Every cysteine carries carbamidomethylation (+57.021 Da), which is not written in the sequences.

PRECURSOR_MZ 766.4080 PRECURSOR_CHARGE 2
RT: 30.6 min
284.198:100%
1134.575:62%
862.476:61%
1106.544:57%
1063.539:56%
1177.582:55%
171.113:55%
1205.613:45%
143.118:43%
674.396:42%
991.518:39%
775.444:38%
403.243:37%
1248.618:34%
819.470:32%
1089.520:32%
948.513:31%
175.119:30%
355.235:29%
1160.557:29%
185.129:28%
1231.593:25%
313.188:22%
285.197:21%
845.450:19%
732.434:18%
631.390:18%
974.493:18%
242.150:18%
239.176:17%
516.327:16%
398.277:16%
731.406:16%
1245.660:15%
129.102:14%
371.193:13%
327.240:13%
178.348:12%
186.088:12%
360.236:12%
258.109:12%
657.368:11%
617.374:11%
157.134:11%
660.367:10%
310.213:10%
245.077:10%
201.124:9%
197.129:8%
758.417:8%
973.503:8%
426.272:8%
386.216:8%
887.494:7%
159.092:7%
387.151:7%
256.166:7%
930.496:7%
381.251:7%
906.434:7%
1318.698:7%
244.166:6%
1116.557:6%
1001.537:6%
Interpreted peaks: y1 +R (175.119), y3 +GK[Carbamyl] (403.243), y4 +I (516.327), y5 +T (617.374), y6 +G (674.396), y7 +T (775.444), y8 +S (862.476), y9 +E (991.518), y10 +D (1106.544), y11 +A (1177.582), y12 +A (1248.618), b2 +GI (171.113), b3 +L (284.198), b4 +A (355.235), b5 +A (426.272), y3-NH3 (386.216), y6-NH3 (657.368), y7-NH3 (758.417), y8-NH3 (845.450), y9-H2O (973.503), y9-NH3 (974.493), y10-NH3 (1089.520), y11-NH3 (1160.557), y12-NH3 (1231.593), a2 (143.118), a4 (327.240), a5 (398.277), LA-CO internal (157.134), LA internal (185.129), DE internal (245.077), LAA internal (256.166), AAD internal (258.109), LAAD internal (371.193), AADE internal (387.151)
ID: GILAADESTGTIGK[Carbamyl]R 0.90
Precursor error: +0.8 ppm | Explained intensity: 64% | Backbone bonds with an ion: 12 of 14 | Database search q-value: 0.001 | Residues whose order the peaks leave open: G1-I2, G13-K14

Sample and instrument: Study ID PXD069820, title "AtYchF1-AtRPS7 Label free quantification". Sample from Arabidopsis thaliana. Recorded for this sample: material: whole seedlings; time: 11 days old. Digested with trypsin. Instrument and fragmentation method: Orbitrap Fusion Lumos, HCD.